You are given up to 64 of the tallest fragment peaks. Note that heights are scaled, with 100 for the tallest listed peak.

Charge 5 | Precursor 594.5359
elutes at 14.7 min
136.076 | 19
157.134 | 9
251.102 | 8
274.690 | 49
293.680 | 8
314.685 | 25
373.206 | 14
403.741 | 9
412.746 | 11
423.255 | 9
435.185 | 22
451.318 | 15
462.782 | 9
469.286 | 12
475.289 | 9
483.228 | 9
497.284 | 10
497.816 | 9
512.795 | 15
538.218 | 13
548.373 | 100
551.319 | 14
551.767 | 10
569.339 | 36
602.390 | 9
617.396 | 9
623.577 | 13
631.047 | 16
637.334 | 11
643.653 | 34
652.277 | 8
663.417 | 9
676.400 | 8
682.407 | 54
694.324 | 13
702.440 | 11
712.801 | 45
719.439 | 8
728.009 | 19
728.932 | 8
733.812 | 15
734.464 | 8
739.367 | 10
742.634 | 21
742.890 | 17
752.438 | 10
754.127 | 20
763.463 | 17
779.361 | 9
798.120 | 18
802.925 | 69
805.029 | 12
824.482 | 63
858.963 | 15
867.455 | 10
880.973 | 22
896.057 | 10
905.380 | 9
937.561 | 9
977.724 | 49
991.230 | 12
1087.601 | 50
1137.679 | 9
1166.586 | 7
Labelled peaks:
451.318	y1
548.373	y2
274.690	y2(2+)
763.463	y4
682.407	b3
824.482	b5
937.561	b6
1137.679	b8
423.255	y5-17(2+)
858.963	y13-18(2+)
551.319	b2-18
373.206	internal-TTAV
435.185	internal-SPYS
136.076	immonium Y
Putative peptide: [TMTpro]-YTIAALLSPYSYSTTAVVTNPK[TMTpro]
ID confidence: 90%
Modifications: a TMTpro tag on the N-terminus and a TMTpro tag on K22
Molecular formula: C125[13C]14H220N26[15N]4O40
Calculated mass: 2967.6454 Da
Observed mass: 2967.643 Da

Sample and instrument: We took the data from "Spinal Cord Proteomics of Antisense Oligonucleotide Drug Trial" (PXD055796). Biological source: Homo sapiens. Experimental condition: run type: fraction series; material: spinal cord tissue; extract: high-pH reversed-phase peptide fraction; fraction: 54. The proteins were cleaved with trypsin. Spectra were recorded on Orbitrap Astral using HCD fragmentation.